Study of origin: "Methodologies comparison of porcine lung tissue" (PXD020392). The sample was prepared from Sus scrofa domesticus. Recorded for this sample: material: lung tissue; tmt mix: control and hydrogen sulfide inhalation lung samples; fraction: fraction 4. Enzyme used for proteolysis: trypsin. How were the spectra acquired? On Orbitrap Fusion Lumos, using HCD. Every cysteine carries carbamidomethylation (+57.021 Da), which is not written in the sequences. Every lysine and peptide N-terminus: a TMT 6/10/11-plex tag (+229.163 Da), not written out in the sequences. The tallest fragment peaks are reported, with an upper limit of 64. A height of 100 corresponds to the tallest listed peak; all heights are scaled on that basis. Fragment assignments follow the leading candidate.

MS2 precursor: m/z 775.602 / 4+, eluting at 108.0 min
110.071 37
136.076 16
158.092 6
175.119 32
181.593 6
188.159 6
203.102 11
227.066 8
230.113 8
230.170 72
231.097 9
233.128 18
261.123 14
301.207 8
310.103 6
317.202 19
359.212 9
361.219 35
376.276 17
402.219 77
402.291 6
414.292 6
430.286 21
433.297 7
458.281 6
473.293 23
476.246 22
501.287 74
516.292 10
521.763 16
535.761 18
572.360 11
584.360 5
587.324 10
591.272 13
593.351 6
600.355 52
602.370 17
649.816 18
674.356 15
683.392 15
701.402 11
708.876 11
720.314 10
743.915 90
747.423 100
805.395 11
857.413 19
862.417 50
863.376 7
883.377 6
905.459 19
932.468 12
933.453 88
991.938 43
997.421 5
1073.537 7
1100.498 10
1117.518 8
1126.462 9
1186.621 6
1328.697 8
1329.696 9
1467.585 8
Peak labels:
136.076 → imm Y
158.092 → y1-NH3
175.119 → y1
230.113 → y4-NH3++
230.170 → whole tag
361.219 → y3
402.219 → b2
473.293 → a3
476.246 → y4
501.287 → b3
516.292 → internal PYVR
572.360 → a4
591.272 → y5
600.355 → b4
683.392 → b5-H2O
701.402 → b5
720.314 → y6
883.377 → y7
991.938 → y16++
997.421 → y8
1100.498 → b18-NH3++
1117.518 → b9
1126.462 → y9
1467.585 → y12
Ranked matches:
#1 GDVVTEDGDPYVRPEDENYEDDSVR - 99%
PTMs: only the fixed ones
Formula: C127[13C]4H196N33[15N]O53
Explained intensity: 43%
Protein match: Dystrobrevin alpha (DTNA, A0A8D0QKB7)
Residues: 709-733
Observed mass: 3098.379 Da
Stretches of unproven order: G1-D2, E6-D9, P10-R13, P14-D16, S23-V24